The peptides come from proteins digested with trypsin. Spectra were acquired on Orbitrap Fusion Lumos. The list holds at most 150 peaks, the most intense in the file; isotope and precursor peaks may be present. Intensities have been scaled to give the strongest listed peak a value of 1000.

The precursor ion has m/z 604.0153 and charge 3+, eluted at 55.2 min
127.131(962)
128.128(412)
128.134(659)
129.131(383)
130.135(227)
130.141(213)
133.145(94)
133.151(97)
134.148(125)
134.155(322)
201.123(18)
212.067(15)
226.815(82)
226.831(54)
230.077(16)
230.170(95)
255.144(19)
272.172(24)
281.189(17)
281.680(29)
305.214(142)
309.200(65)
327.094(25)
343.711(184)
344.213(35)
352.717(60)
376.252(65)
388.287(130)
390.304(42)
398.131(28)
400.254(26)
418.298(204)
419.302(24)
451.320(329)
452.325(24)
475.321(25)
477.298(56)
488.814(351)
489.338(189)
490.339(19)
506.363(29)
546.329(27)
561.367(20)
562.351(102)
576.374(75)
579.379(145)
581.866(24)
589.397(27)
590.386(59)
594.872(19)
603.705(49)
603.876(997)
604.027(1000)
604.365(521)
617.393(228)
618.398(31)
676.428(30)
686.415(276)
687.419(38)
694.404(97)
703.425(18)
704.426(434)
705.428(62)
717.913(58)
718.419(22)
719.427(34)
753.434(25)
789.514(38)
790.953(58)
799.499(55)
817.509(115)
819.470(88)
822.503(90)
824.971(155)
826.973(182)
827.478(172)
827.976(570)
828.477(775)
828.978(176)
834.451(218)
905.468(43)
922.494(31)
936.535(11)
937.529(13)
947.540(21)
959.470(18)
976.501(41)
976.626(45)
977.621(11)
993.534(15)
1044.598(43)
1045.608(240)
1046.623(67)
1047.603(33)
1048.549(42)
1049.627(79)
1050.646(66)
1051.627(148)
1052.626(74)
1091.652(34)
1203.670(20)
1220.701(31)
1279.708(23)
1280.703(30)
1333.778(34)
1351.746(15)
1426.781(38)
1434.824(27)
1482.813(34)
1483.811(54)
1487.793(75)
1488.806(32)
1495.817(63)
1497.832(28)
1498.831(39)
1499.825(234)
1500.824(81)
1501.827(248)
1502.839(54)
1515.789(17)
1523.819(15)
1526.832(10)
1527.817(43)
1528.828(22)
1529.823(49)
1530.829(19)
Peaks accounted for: 451.320 = y1, 579.379 = y2, 694.404 = y3, 922.494 = y5, 993.534 = y6, 418.298 = b1, 489.338 = b2, 617.393 = b3, 704.426 = b4, 817.509 = b5, 561.367 = y2-H2O, 562.351 = y2-NH3, 281.680 = y2-NH3++, 905.468 = y5-NH3, 976.501 = y6-NH3, 686.415 = b4-H2O, 799.499 = b5-H2O, 390.304 = a1, 589.397 = a3, 676.428 = a4, 789.514 = a5, 305.214 = cleaved tag, 127.131 = reporter ion, 128.128 = reporter ion, 128.134 = reporter ion, 129.131 = reporter ion, 130.135 = reporter ion, 130.141 = reporter ion, 133.145 = reporter ion, 133.151 = reporter ion, 134.148 = reporter ion, 134.155 = reporter ion, 419.302 = b1 isotope, 452.325 = y1 isotope, 490.339 = b2 isotope, 618.398 = b3 isotope, 687.419 = b4-H2O isotope, 705.428 = b4 isotope
Proposed sequence: (tmtpro)-LAQSLANNDQK(tmtpro)
Confidence: almost certain, 99%
Modifications: a TMTpro tag on the N-terminus and a TMTpro tag on K11
Formula: C65[13C]14H134N18[15N]4O25
Theoretical neutral mass: 1809.0242 Da
Precursor mass error: -0.0 ppm
Intensity explained: 41%
Bonds covered: 9 of 10
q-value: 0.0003
Observed mass: 1809.024 Da
Order taken from the database: none
Probably co-isolated: (tmtpro)-ATLEDLGQAK(tmtpro)R/3 at m/z 604.03, with 477.298 = b2, 590.386 = b3, 719.427 = b4, 834.451 = b5, 947.540 = b6, 976.626 = y6, 1091.652 = y7, 1333.778 = y9, 1434.824 = y10